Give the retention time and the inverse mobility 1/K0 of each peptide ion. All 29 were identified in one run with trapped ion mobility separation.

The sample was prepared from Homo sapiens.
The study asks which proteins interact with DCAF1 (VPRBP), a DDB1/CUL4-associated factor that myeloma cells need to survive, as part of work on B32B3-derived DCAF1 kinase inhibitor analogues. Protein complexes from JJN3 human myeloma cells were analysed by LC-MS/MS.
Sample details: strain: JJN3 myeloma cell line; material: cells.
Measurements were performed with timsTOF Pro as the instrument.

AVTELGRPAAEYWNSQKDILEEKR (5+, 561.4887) RT 76.1 min; 1/K0 = 0.849
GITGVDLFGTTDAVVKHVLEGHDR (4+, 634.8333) RT 101.8 min; 1/K0 = 0.866
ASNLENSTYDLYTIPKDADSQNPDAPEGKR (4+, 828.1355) RT 73.5 min; 1/K0 = 0.974
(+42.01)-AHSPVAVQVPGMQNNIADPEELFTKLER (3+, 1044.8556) RT 104.6 min; 1/K0 = 1.056
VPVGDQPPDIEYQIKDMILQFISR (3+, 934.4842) RT 117.9 min; 1/K0 = 1.021
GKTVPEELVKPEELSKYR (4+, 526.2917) RT 60.5 min; 1/K0 = 0.824
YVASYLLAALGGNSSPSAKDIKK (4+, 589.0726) RT 86.9 min; 1/K0 = 0.839
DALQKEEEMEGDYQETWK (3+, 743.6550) RT 77.1 min; 1/K0 = 0.882
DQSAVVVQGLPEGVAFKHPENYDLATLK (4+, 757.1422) RT 92.0 min; 1/K0 = 0.948
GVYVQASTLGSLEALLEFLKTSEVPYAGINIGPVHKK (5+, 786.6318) RT 114.4 min; 1/K0 = 0.996
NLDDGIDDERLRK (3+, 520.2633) RT 44.5 min; 1/K0 = 0.766
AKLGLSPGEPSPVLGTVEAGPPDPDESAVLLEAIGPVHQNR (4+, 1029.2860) RT 101.9 min; 1/K0 = 1.112
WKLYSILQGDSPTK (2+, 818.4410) RT 84.9 min; 1/K0 = 1.042
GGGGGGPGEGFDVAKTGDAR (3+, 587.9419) RT 44.9 min; 1/K0 = 0.840
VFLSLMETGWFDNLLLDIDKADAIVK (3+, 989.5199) RT 118.8 min; 1/K0 = 1.080
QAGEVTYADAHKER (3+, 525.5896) RT 13.2 min; 1/K0 = 0.804
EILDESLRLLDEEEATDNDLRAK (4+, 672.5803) RT 96.3 min; 1/K0 = 0.933
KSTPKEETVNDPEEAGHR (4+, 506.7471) RT 12.5 min; 1/K0 = 0.788
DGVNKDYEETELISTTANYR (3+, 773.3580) RT 76.2 min; 1/K0 = 0.996
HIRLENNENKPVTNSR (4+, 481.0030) RT 14.0 min; 1/K0 = 0.798
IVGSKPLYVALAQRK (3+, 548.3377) RT 54.5 min; 1/K0 = 0.862
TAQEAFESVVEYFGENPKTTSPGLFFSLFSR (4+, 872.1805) RT 116.5 min; 1/K0 = 1.057
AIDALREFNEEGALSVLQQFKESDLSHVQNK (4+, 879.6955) RT 102.2 min; 1/K0 = 1.072
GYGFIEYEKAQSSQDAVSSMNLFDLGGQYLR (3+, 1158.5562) RT 107.4 min; 1/K0 = 1.087
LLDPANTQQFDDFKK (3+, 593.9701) RT 70.1 min; 1/K0 = 0.863
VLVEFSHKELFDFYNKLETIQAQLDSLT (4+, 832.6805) RT 114.3 min; 1/K0 = 0.947
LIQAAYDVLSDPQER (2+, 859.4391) RT 81.9 min; 1/K0 = 1.060
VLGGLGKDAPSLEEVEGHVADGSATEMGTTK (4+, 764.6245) RT 86.2 min; 1/K0 = 0.997
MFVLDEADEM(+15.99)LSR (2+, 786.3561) RT 86.9 min; 1/K0 = 0.993